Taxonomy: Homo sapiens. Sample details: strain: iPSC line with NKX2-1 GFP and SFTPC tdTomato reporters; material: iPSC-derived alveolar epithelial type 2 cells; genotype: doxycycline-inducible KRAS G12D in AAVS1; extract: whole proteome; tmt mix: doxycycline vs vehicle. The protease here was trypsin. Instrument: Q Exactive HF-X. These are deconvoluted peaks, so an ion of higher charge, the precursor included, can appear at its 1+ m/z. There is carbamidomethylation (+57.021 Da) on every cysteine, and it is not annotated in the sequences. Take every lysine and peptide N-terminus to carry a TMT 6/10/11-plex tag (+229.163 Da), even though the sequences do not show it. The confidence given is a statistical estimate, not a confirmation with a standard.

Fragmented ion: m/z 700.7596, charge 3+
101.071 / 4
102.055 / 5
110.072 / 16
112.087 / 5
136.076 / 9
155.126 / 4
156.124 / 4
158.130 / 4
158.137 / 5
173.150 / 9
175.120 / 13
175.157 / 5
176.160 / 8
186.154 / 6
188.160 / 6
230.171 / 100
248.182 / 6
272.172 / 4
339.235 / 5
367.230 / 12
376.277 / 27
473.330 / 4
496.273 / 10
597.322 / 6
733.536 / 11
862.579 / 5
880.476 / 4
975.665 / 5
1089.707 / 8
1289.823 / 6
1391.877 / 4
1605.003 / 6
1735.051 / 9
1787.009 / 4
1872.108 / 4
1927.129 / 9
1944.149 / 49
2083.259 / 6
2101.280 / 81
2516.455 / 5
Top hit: HETLTSLNLEKK
Est. probability: 99%
Modified residues: only the fixed ones
Monoisotopic mass: 2099.2559 Da
Mass error: +0.5 ppm
Backbone bonds with an ion: 9 of 11
Taxon: Homo sapiens
Measured neutral mass: 2099.257 Da
Residues whose order the peaks leave open: L4-T5, S6-L7
Explained peaks: 102.055 immonium E; 110.072 immonium H; 230.171 tag ion; 339.235 a1; 367.230 b1; 376.277 y1; 496.273 b2; 597.322 b3; 733.536 y2; 862.579 y3; 880.476 b6-H2O; 975.665 y4; 1089.707 y5; 1289.823 y7; 1605.003 y10